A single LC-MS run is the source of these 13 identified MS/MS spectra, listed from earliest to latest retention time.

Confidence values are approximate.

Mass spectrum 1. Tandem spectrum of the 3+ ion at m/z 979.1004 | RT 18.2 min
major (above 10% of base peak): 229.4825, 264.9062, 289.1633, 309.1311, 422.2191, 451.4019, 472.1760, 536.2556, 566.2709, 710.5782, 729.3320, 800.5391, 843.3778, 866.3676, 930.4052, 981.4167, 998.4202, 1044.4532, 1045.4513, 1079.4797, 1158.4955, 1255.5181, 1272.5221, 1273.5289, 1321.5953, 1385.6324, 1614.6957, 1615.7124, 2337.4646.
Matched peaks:
930.4052: y(7)
1079.4797: b(10)
1158.4955: y(9)
566.2709: y(4)
1273.5289: y(10) isotope
1272.5221: y(10)
729.3320: y(5)
309.1311: b(3)
1045.4513: y(8) isotope
1044.4532: y(8)
843.3778: y(6)
289.1633: y(2)
1615.7124: y(13) isotope
536.2556: b(5)
1614.6957: y(13)
866.3676: b(8)
1321.5953: b(12)
1255.5181: y(10)-NH3
1385.6324: y(11)
422.2191: b(4)
Suggested sequence: GHNINSNENVNQNDLNNNSNYNYNR (firm, 99%)
Chemical formula: C117H175N43O47
Mass error: +5.7 ppm
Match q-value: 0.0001
Precursor neutral mass: 2934.279 Da

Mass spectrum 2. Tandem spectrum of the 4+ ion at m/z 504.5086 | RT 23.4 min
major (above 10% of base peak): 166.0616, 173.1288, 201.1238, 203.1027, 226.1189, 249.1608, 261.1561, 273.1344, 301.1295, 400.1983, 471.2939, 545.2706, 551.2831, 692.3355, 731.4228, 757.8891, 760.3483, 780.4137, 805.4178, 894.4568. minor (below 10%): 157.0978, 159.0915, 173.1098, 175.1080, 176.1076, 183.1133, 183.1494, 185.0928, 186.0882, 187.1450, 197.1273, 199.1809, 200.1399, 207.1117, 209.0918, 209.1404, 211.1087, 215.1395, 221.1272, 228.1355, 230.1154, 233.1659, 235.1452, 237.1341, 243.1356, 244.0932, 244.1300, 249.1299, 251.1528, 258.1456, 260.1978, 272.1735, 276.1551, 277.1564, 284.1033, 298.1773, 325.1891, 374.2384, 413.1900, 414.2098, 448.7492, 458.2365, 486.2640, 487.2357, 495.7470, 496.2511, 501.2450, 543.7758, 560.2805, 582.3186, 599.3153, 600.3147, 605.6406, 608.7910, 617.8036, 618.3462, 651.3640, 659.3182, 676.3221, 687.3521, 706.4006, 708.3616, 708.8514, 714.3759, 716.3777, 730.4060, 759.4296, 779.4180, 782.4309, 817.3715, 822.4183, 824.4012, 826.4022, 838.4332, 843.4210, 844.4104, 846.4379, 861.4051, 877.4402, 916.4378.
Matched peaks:
173.1288: a(2)
201.1238: b(2)
471.2939: y(4)
261.1561: y(2)
400.1983: internal YHV
551.2831: y(14)^3+
757.8891: y(13)^2+
708.3616: y(12)^2+
600.3147: b(5)
244.1300: y(2)-NH3
714.3759: y(6)
843.4210: y(7)
582.3186: y(5)-NH3
605.6406: y(15)^3+
183.1133: b(2)-H2O
543.7758: y(9)^2+
374.2384: y(3)
687.3521: b(6)
501.2450: b(4)
782.4309: b(7)-H2O
486.2640: y(8)^2+
325.1891: internal PLN
Suggested sequence: SLYHVSLEDKEDQPLNK (firm, 99%)
Chemical formula: C88H139N23O31
Mass error: +2.3 ppm
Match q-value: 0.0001
Precursor neutral mass: 2014.005 Da

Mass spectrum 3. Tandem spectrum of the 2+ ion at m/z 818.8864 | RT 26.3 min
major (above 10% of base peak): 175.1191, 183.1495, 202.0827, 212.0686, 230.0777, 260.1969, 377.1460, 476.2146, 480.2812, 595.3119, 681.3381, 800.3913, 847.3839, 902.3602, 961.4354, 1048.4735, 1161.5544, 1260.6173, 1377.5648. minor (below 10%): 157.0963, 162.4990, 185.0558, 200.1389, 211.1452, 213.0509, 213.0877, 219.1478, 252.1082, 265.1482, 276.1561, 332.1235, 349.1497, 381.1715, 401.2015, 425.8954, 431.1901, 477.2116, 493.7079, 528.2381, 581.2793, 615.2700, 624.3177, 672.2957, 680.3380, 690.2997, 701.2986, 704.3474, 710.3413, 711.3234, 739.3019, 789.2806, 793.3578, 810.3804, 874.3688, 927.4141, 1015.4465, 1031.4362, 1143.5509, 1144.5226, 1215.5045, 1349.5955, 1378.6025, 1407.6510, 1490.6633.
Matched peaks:
230.0777: b(2)
377.1460: b(3)
1048.4735: y(9)
1161.5544: y(10)
476.2146: b(4)
961.4354: y(8)
1260.6173: y(11)
1377.5648: b(12)
202.0827: a(2)
480.2812: y(4)
595.3119: y(5)
847.3839: y(7)
212.0686: b(2)-H2O
260.1969: y(2)
581.2793: y(10)^2+
710.3413: y(6)
252.1082: internal NH
349.1497: a(3)
1143.5509: y(10)-H2O
1144.5226: y(10)-NH3
213.0509: b(2)-NH3
810.3804: precursor-NH3^2+
1490.6633: b(13)
704.3474: y(12)^2+
1031.4362: y(9)-NH3
Suggested sequence: DNFVLSNHDDGYIK (firm, 99%)
Chemical formula: C72H105N19O25
Mass error: +3.3 ppm
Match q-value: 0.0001
Precursor neutral mass: 1635.758 Da

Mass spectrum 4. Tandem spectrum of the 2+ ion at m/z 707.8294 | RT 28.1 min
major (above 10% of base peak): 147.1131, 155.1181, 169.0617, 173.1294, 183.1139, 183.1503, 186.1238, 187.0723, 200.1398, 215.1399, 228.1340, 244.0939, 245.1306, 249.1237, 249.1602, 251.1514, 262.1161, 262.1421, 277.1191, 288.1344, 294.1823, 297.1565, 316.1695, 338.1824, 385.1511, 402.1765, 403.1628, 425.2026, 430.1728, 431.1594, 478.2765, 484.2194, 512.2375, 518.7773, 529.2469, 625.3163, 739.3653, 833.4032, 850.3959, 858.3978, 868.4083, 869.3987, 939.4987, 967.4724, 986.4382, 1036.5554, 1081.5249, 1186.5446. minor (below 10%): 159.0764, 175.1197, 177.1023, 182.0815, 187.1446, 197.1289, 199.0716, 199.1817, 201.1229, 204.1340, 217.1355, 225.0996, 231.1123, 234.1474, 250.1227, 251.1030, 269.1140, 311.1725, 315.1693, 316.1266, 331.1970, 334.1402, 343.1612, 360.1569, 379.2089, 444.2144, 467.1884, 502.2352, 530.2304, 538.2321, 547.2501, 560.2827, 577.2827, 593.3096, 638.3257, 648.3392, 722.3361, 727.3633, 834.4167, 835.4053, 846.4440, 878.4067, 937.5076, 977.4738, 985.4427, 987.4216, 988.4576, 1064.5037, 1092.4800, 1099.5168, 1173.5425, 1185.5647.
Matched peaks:
868.4083: y(7)
147.1131: y(1)
512.2375: y(4)
967.4724: y(8)
739.3653: y(6)
1081.5249: y(9)
425.2026: y(3)
187.0723: b(2)
529.2469: b(5)-H2O
625.3163: y(5)
262.1421: y(2)
430.1728: b(4)-H2O
850.3959: y(7)-H2O
431.1594: b(4)-NH3
169.0617: b(2)-H2O
297.1565: internal NLS-H2O
343.1612: internal NVE
530.2304: b(5)-NH3
722.3361: y(6)-NH3
1064.5037: y(9)-NH3
316.1266: b(3)-H2O
159.0764: a(2)
315.1693: internal NLS
334.1402: b(3)
547.2501: b(5)
Suggested sequence: EGFNVENLSYDK (firm, 99%)
Chemical formula: C62H91N15O23
Mass error: +2.1 ppm
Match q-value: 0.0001
Precursor neutral mass: 1413.644 Da

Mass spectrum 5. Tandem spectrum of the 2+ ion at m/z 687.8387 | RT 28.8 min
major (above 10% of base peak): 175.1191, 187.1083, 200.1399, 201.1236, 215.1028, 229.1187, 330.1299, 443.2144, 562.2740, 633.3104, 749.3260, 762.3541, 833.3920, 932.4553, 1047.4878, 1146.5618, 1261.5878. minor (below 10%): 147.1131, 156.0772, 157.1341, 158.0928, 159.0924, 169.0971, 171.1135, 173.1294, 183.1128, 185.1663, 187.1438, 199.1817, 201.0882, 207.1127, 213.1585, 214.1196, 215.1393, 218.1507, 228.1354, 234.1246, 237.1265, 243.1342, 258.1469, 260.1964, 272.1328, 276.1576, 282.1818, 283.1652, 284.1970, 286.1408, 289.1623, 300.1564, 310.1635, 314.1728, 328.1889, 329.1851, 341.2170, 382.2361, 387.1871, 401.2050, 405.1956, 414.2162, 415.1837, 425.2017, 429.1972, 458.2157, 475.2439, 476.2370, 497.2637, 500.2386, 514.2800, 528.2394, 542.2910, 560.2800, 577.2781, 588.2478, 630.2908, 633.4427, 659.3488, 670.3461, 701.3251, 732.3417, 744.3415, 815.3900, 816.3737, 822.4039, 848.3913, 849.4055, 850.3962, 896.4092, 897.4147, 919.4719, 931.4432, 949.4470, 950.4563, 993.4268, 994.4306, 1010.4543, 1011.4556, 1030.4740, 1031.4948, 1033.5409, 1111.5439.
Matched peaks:
833.3920: y(7)
1047.4878: y(9)
762.3541: y(6)
229.1187: b(2)
932.4553: y(8)
633.3104: y(5)
443.2144: b(4)
215.1028: internal DV
1146.5618: y(10)
562.2740: y(4)
201.1236: a(2)
330.1299: internal DVD
187.1083: internal DV-CO
175.1191: y(1)
1261.5878: y(11)
328.1889: b(3)
475.2439: y(3)
429.1972: internal DVDV
314.1728: internal VDV
159.0924: immonium W
286.1408: internal DVA
289.1623: y(2)
171.1135: internal VA
300.1564: internal VAE
425.2017: b(4)-H2O
744.3415: y(6)-H2O
272.1328: y(2)-NH3
415.1837: internal DVAE
201.0882: internal AE
158.0928: y(1)-NH3
458.2157: y(3)-NH3
Suggested sequence: LDVDVAEASWNR (firm, 99%)
Chemical formula: C59H91N17O21
Mass error: +3.9 ppm
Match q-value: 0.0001
Precursor neutral mass: 1373.663 Da
Further peaks fit a co-eluting peptide: LYHSEAFTVNFGDTEEAK/3 at m/z 686.66, with y(1) 147.1131, y(2) 218.1507, b(3) 414.2162, y(4) 476.2370, b(5) 630.2908, b(6) 701.3251, b(7) 848.3913, b(8) 949.4470

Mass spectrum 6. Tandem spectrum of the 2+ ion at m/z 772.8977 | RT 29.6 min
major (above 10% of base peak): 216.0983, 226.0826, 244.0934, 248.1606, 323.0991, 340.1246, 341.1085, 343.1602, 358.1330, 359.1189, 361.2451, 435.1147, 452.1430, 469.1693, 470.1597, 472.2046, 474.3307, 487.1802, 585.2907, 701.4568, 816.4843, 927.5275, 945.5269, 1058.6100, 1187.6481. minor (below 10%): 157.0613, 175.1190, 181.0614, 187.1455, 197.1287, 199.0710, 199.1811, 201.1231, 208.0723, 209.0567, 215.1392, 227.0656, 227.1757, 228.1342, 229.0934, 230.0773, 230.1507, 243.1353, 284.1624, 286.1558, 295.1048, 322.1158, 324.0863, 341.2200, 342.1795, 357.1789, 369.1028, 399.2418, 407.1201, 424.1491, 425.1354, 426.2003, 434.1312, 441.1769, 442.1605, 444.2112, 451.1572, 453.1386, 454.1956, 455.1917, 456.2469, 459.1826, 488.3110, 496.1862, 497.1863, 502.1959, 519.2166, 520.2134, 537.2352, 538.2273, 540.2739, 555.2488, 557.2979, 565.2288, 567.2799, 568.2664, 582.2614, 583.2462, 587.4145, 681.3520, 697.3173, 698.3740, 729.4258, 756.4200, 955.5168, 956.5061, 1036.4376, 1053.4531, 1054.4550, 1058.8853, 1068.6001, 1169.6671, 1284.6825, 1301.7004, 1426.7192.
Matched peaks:
945.5269: y(8)
1058.6100: y(9)
361.2451: y(3)
244.0934: b(2)
248.1606: y(2)
226.0826: b(2)-H2O
340.1246: b(3)-H2O
469.1693: b(4)-H2O
816.4843: y(7)
474.3307: y(4)
341.1085: b(3)-NH3
472.2046: internal IEDN
358.1330: b(3)
487.1802: b(4)
701.4568: y(6)
216.0983: a(2)
1187.6481: y(10)
343.1602: internal DNL
359.1189: internal EDN
1301.7004: y(11)
230.1507: y(2)-H2O
357.1789: internal NEI
341.2200: internal NLI
587.4145: y(5)
227.0656: b(2)-NH3
1053.4531: b(9)-H2O
229.0934: internal NN
230.0773: internal DN
456.2469: internal DNLI
228.1342: internal NL
187.1455: internal LT-CO
243.1353: internal EI
215.1392: internal LT
227.1757: internal LI
199.1811: internal LI-CO
197.1287: internal LT-H2O
459.1826: a(4)
Suggested sequence: ENNEIEDNLILTK (firm, 99%)
Chemical formula: C65H109N17O26
Mass error: +5.1 ppm
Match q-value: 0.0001
Precursor neutral mass: 1543.781 Da

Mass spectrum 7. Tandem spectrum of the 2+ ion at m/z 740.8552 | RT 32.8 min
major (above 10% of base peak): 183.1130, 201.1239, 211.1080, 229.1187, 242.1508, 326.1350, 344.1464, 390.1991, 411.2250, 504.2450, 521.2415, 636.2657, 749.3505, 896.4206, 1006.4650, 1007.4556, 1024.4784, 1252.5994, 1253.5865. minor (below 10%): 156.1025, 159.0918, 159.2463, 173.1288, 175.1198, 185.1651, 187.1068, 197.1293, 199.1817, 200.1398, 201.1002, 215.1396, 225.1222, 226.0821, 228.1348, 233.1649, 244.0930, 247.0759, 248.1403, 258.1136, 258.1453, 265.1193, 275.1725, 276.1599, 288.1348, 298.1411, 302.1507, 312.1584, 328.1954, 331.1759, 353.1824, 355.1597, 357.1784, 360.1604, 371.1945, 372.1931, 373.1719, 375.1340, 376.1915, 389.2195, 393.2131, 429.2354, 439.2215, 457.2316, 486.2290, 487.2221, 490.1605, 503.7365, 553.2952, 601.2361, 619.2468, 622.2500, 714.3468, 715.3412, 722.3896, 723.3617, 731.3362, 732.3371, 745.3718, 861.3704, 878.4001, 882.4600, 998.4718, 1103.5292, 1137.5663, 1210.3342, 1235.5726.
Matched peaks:
201.1239: a(2)
896.4206: y(7)
326.1350: b(3)-H2O
636.2657: y(5)
1007.4556: y(8)-NH3
344.1464: b(3)
749.3505: y(6)
521.2415: y(4)
1024.4784: y(8)
211.1080: b(2)-H2O
229.1187: b(2)
390.1991: y(3)
1252.5994: y(10)
504.2450: internal DIQF
1006.4650: y(8)-H2O
242.1508: internal IQ
357.1784: internal DIQ
1137.5663: y(9)
373.1719: y(3)-NH3
439.2215: b(4)-H2O
247.0759: internal DM
258.1453: y(2)-H2O
732.3371: precursor-NH3^2+
503.7365: y(8)-H2O^2+
360.1604: internal IDM
429.2354: a(4)
244.0930: internal NE
375.1340: internal MNE
878.4001: y(7)-H2O
619.2468: y(5)-NH3
276.1599: y(2)
389.2195: internal IQF
490.1605: internal DMNE
1235.5726: y(10)-NH3
457.2316: b(4)
714.3468: b(6)-H2O
731.3362: y(6)-H2O
715.3412: b(6)-NH3
372.1931: y(3)-H2O
226.0821: internal NE-H2O
Suggested sequence: EVDIQFIDMNEK (firm, 99%)
Chemical formula: C64H101N15O23S
Mass error: +2.9 ppm
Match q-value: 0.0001
Precursor neutral mass: 1479.696 Da

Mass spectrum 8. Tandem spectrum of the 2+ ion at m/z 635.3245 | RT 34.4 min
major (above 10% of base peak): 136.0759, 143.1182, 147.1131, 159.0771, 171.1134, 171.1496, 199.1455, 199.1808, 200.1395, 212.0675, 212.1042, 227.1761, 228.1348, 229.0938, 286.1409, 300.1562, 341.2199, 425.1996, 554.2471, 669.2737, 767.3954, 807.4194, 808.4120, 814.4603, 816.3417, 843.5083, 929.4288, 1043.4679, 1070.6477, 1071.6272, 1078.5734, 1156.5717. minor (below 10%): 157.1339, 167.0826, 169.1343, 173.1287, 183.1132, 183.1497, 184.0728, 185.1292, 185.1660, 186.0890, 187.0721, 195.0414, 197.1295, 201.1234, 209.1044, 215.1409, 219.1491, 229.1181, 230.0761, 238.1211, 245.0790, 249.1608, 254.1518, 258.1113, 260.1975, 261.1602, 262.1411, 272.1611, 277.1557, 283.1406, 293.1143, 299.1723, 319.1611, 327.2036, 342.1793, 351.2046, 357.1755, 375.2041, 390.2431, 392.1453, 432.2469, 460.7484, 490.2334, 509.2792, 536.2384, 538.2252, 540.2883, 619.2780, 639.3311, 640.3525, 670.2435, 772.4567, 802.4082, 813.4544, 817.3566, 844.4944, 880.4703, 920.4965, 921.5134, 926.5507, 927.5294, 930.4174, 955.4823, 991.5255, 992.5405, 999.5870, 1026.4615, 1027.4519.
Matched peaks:
199.1808: a(2)
1043.4679: y(8)
136.0759: immonium Y
341.2199: b(3)
816.3417: y(6)
227.1761: b(2)
147.1131: y(1)
554.2471: y(4)
929.4288: y(7)
425.1996: y(3)
669.2737: y(5)
262.1411: y(2)
392.1453: internal FDE
375.2041: internal NIF
490.2334: internal NIFD
536.2384: y(4)-H2O
Suggested sequence: IINIFDEYDK (firm, 99%)
Chemical formula: C59H88N12O19
Mass error: +4.4 ppm
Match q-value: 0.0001
Precursor neutral mass: 1268.634 Da

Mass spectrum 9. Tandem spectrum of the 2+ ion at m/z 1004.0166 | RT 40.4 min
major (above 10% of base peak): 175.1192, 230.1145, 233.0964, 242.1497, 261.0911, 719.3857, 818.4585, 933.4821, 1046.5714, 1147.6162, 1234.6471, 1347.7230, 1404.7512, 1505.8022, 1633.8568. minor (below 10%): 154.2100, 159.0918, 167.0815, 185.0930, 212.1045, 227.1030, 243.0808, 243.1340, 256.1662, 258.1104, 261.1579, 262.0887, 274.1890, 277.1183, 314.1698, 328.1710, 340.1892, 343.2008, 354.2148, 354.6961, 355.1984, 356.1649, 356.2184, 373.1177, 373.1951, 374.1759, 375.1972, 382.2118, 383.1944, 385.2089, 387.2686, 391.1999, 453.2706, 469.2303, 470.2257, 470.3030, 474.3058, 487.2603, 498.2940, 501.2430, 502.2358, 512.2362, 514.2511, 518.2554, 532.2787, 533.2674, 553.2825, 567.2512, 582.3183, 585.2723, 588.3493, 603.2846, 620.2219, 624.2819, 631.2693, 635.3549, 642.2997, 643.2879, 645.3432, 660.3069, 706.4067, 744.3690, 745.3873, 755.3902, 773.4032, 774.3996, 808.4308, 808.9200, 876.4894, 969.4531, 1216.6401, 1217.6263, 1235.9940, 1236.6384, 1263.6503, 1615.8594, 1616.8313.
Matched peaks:
1234.6471: y(11)
1505.8022: y(14)
1404.7512: y(13)
933.4821: y(8)
261.0911: b(2)
1147.6162: y(10)
818.4585: y(7)
233.0964: a(2)
175.1192: y(1)
1046.5714: y(9)
719.3857: y(6)
1347.7230: y(12)
1633.8568: y(15)
242.1497: internal IQ
230.1145: internal QT
356.1649: b(3)-H2O
1616.8313: y(15)-NH3
808.4308: y(15)-H2O^2+
374.1759: b(3)
642.2997: b(6)-H2O
212.1045: internal QT-H2O
243.0808: b(2)-H2O
474.3058: y(4)
808.9200: y(15)-NH3^2+
588.3493: y(5)
660.3069: b(6)
274.1890: y(2)
755.3902: b(7)-H2O
643.2879: b(6)-NH3
1216.6401: y(11)-H2O
502.2358: b(4)
585.2723: b(5)-H2O
343.2008: internal IQT
1615.8594: y(15)-H2O
603.2846: b(5)
1217.6263: y(11)-NH3
387.2686: y(3)
Suggested sequence: EMIQTGISTIDVMNSIVR (firm, 99%)
Chemical formula: C84H147N23O29S2
Mass error: +0.5 ppm
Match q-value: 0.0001
Precursor neutral mass: 2006.019 Da

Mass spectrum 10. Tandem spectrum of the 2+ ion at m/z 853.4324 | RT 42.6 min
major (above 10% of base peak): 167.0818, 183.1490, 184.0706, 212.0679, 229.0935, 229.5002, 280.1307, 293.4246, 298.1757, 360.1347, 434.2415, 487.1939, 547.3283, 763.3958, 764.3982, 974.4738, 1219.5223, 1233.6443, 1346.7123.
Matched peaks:
229.0935: b(2)
360.1347: b(3)
1233.6443: y(10)
1346.7123: y(11)
212.0679: b(2)-NH3
434.2415: y(3)
763.3958: y(6)
547.3283: y(4)
Suggested sequence: NNMIDLELSELWTK (good, 90%)
Chemical formula: C75H120N18O25S
Mass error: +6.4 ppm
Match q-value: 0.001
Precursor neutral mass: 1704.850 Da

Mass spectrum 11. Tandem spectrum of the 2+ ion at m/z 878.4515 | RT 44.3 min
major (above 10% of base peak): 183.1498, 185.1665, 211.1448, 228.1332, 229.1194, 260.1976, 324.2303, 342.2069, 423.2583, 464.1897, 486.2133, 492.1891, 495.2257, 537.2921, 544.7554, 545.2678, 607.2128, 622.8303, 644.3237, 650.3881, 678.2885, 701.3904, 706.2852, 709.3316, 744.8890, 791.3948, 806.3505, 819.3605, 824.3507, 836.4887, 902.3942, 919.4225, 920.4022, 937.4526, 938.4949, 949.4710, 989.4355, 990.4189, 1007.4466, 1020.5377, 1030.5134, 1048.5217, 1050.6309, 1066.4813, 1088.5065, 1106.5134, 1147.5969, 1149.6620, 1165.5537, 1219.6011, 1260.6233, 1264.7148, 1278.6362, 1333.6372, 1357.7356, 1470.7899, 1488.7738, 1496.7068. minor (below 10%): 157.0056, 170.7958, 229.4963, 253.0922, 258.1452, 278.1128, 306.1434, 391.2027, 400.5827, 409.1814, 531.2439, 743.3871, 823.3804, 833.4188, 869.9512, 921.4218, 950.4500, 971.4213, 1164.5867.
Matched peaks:
607.2128: b(5)
706.2852: b(6)
1050.6309: y(9)
819.3605: b(7)
1088.5065: b(10)-H2O
492.1891: b(4)
464.1897: a(4)
260.1976: y(2)
1264.7148: y(11)
1007.4466: b(9)
1333.6372: b(12)
678.2885: a(6)
544.7554: b(10)-H2O^2+
989.4355: b(9)-H2O
1219.6011: b(11)
902.3942: b(8)-H2O
1106.5134: b(10)
920.4022: b(8)
1496.7068: b(13)
701.3904: y(12)^2+
836.4887: y(7)
650.3881: y(5)
990.4189: b(9)-NH3
495.2257: b(9)-H2O^2+
423.2583: y(3)
Suggested sequence: (pyro)-QNEHDVLTSVLNYLK (firm, 99%)
Chemical formula: C78H122N20O26
Mass error: +2.6 ppm
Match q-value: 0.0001
Precursor neutral mass: 1754.888 Da

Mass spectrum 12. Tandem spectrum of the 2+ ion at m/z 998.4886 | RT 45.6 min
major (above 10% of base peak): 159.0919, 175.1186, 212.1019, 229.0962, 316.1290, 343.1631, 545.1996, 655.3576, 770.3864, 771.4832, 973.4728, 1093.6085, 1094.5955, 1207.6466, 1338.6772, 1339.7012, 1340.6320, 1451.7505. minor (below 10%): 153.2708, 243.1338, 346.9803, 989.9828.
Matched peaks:
1093.6085: y(9)
1207.6466: y(10)
655.3576: y(5)
159.0919: immonium W
770.3864: y(6)
1338.6772: y(11)
175.1186: y(1)
545.1996: b(4)
316.1290: b(2)
212.1019: internal NP
343.1631: internal NDL
1451.7505: y(12)
989.9828: precursor-NH3^2+
Suggested sequence: WENDLMNPLIDAYVFR (firm, 99%)
Chemical formula: C92H134N22O26S
Mass error: +3.3 ppm
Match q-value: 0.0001
Precursor neutral mass: 1994.963 Da

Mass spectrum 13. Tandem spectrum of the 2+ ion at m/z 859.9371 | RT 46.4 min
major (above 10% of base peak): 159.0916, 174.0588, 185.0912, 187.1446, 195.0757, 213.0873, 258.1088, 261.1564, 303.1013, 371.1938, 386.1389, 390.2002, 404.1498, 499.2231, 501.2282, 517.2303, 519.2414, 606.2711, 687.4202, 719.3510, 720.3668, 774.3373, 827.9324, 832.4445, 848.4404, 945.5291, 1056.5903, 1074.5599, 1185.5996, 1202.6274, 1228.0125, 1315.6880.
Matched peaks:
386.1389: b(3)-H2O
606.2711: y(5)
499.2231: b(4)-H2O
404.1498: b(3)
303.1013: b(2)
719.3510: y(6)
774.3373: b(6)
1202.6274: y(10)
1074.5599: y(9)
832.4445: y(7)
517.2303: b(4)
945.5291: y(8)
1185.5996: y(10)-NH3
261.1564: y(2)
371.1938: internal IQE
258.1088: internal QE
519.2414: y(4)
174.0588: b(1)
501.2282: y(4)-H2O
390.2002: y(3)
Suggested sequence: (ac)-METIQELILSEENK (good, 90%)
Chemical formula: C73H123N17O28S
Mass error: +8.9 ppm
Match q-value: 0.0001
Precursor neutral mass: 1717.860 Da

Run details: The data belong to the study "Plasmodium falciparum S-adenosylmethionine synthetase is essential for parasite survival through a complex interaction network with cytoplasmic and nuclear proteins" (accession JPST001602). Conditions of this sample: organism: Plasmodium falciparum; strain: NF54; extract: streptavidin pull-down of biotinylated proteins; method: nanoLC-MS/MS Orbitrap Exploris 480 DDA positive mode. Digestion of the proteins employed trypsin. Fragmented by HCD.